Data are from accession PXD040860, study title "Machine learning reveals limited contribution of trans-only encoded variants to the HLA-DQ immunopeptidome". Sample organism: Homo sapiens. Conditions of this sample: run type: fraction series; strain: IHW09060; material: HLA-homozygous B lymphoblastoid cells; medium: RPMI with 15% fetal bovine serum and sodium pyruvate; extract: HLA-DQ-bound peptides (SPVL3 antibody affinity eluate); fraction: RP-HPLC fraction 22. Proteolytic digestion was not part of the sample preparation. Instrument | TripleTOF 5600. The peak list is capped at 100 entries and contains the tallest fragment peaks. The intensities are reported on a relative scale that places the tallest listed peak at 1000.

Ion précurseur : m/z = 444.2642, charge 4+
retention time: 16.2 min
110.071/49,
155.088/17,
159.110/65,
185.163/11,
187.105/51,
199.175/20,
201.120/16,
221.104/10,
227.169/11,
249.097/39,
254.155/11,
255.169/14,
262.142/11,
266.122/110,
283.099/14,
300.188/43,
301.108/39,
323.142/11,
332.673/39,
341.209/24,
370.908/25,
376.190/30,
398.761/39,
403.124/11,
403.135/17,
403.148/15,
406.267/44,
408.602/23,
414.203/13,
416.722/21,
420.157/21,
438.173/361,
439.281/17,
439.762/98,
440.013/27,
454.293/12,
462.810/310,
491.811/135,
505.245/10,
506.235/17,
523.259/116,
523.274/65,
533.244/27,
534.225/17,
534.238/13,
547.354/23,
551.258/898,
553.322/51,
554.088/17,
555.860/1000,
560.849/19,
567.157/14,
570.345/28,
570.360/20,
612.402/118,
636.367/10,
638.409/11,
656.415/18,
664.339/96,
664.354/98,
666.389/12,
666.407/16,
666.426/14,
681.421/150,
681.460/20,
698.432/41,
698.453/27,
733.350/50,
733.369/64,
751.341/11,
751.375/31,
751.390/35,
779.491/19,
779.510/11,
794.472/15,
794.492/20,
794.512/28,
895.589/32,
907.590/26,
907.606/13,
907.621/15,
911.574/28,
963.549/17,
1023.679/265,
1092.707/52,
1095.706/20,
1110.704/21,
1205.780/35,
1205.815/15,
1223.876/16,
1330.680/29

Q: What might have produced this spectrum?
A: HQGDILSVIIPRARAK
Match confidence: 99%

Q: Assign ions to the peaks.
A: 110.071 is imm H, 159.110 is int. SV-CO, 187.105 is int. SV, 201.120 is y2-NH3, 249.097 is b2-NH3, 266.122 is b2, 300.188 is int. LSV, 323.142 is b3, 332.673 is b6++, 341.209 is y6-NH3++, 370.908 is y10+++, 376.190 is b7++, 406.267 is y7++, 408.602 is y11+++, 414.203 is int. QGDI, 416.722 is b8-H2O++, 420.157 is b4-H2O, 438.173 is b4, 439.762 is precursor-H2O++++, 440.013 is precursor-NH3++++, 454.293 is y8-NH3++, 462.810 is y8++, 523.259 is a5, 533.244 is b5-H2O, 534.225 is b5-NH3, 534.238 is b5-H2O isotope, 547.354 is y10-NH3++, 551.258 is b5, 555.860 is y10++, 612.402 is y11++, 664.339 is b6, 681.421 is y6-NH3, 698.432 is y6, 733.369 is b7-H2O, 751.375 is b7, 794.492 is y7-NH3, 907.590 is y8-NH3, 1023.679 is y9, 1092.707 is y10-H2O, 1110.704 is y10, 1205.780 is y11-H2O

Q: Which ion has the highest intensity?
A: The peak at m/z 555.860 comes from y10++, that is, the last 10 residues (SVIIPRARAK), charge 2+.

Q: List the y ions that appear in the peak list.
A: y6, y7, y8, y9, y10 and y11.

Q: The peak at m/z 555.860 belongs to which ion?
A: The signal at m/z 555.860 corresponds to y10++, namely the last 10 residues (SVIIPRARAK), charge 2+.